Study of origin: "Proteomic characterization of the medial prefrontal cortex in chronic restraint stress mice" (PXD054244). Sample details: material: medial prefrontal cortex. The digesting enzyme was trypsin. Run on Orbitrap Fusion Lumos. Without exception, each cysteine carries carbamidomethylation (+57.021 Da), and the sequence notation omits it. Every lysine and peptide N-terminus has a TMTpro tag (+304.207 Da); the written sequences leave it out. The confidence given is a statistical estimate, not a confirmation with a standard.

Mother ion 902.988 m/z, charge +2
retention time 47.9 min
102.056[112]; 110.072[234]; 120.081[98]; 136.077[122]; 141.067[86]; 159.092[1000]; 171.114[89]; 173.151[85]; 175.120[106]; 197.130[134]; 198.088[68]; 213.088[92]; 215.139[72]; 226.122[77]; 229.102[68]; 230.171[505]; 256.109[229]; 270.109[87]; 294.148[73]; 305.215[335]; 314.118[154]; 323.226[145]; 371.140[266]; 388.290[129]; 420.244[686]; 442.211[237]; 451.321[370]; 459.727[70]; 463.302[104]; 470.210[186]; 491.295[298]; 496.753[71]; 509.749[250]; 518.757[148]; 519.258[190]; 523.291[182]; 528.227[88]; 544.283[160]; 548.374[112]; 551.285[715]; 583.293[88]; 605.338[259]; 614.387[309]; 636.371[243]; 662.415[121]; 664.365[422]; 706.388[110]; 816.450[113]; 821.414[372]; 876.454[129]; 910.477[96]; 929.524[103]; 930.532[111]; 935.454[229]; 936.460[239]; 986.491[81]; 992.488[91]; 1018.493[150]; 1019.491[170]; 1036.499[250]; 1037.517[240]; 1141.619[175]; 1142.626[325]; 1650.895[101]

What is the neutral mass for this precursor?
Neutral mass = 2 × (m/z − 1.00728) = 1803.961 Da.

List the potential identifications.
DMIPDLSDYK
Posterior probability: 0.99

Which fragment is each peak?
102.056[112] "none"; 110.072[234] "none"; 120.081[98] "none"; 136.077[122] "imm(Y)"; 141.067[86] "none"; 159.092[1000] "none"; 171.114[89] "none"; 173.151[85] "none"; 175.120[106] "none"; 197.130[134] "none"; 198.088[68] "none"; 213.088[92] "none"; 215.139[72] "none"; 226.122[77] "none"; 229.102[68] "none"; 230.171[505] "none"; 256.109[229] "none"; 270.109[87] "none"; 294.148[73] "none"; 305.215[335] "whole tag"; 314.118[154] "none"; 323.226[145] "none"; 371.140[266] "none"; 388.290[129] "none"; 420.244[686] "b1"; 442.211[237] "none"; 451.321[370] "y1"; 459.727[70] "none"; 463.302[104] "none"; 470.210[186] "none"; 491.295[298] "none"; 496.753[71] "none"; 509.749[250] "none"; 518.757[148] "none"; 519.258[190] "none"; 523.291[182] "a2"; 528.227[88] "none"; 544.283[160] "none"; 548.374[112] "none"; 551.285[715] "b2"; 583.293[88] "none"; 605.338[259] "none"; 614.387[309] "y2"; 636.371[243] "a3"; 662.415[121] "none"; 664.365[422] "b3"; 706.388[110] "none"; 816.450[113] "y4"; 821.414[372] "none"; 876.454[129] "b5"; 910.477[96] "none"; 929.524[103] "y5"; 930.532[111] "y5 isotope"; 935.454[229] "none"; 936.460[239] "none"; 986.491[81] "none"; 992.488[91] "none"; 1018.493[150] "none"; 1019.491[170] "none"; 1036.499[250] "none"; 1037.517[240] "none"; 1141.619[175] "y7"; 1142.626[325] "none"; 1650.895[101] "none"

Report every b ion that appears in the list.
b1, b2, b3 and b5.

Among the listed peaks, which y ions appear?
y1, y2, y4, y5 and y7.